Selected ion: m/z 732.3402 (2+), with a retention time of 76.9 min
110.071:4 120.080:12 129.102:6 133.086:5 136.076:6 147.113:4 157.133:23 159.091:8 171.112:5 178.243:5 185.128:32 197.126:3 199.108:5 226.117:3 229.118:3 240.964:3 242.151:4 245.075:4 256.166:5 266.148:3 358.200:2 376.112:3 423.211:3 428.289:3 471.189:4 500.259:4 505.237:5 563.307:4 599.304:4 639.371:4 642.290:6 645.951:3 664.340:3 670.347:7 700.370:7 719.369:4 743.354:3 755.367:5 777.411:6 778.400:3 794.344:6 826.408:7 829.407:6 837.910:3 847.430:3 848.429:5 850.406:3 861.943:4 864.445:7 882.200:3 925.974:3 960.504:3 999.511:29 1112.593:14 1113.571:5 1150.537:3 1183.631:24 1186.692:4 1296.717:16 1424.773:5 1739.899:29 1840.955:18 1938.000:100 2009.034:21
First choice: (pyro)-QLMDEPPAPGSPEL 0.90
Mods: cyclisation to pyroglutamate on the N-terminus
Elemental formula: C64H98N14O23S
Calculated monoisotopic mass: 1462.6650 Da
Intensity explained: 6%
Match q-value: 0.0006
From protein: Valine--tRNA ligase, mitochondrial (VARS2, Q5ST30)
Protein positions: 1050-1063
Species: Homo sapiens
Observed mass: 1462.666 Da
Residues the ladder does not order: Q1-D4, P9-S11, P12-L14
Peak annotations: 358.200 = y3; 599.304 = y6; 670.347 = y7; 864.445 = y9; 471.189 = b4; 794.344 = b7; 197.126 = a2

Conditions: The specimen is from Homo sapiens. Full-length cDNA long-read sequencing of lung adenocarcinoma cell lines was used to catalogue aberrant splicing isoforms and potential neoantigens. Shotgun proteomics of 11 non-small cell lung cancer cell lines, searched against cell-line-specific isoform databases, validated translation of isoform-specific peptides. Sample conditions: material: cultured cells; health: non-small cell lung cancer; strain: VMRC-LCD; extract: tryptic peptides, SCX-StageTip fractionated. Digestion protease: trypsin. The peptides were measured on Orbitrap Fusion Lumos.